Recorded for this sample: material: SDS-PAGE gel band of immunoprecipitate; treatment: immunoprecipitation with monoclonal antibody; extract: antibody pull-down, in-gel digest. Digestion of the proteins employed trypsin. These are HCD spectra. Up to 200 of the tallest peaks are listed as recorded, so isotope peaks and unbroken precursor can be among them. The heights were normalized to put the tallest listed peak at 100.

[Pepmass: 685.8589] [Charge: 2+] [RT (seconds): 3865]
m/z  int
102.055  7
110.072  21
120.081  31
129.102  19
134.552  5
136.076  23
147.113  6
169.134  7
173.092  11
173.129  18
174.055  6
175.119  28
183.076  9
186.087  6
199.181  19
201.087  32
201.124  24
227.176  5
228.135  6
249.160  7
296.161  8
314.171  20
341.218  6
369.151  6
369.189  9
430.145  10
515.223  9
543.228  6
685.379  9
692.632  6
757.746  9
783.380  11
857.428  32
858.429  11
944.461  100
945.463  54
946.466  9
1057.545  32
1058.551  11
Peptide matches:
  EALISGW(+31.99)LFFR (prob. 0.85)
Formula: C66H95N15O17; Monoisotopic mass: 1369.7030 Da; Precursor mass error: +0.2 ppm; Explained intensity: 73%; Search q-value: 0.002; Source protein: Sarcoplasmic/endoplasmic reticulum calcium ATPase 3 (ATP2A3, Q93084); Neutral mass: 1369.703 Da
Peak identities: y1 at 175.119, y6 at 857.428, y7 at 944.461, y8 at 1057.545, b2 at 201.087, b3 at 314.171, y5-NH3 at 783.380, b2-H2O at 183.076, b3-H2O at 296.161, a1 at 102.055, a2 at 173.092, internal-IS-CO at 173.129, internal-LI-CO at 199.181, internal-IS at 201.124, internal-LI at 227.176, F immonium at 120.081, y6 isotope at 858.429, y7 isotope at 945.463, y7 2nd isotope at 946.466, y8 isotope at 1058.551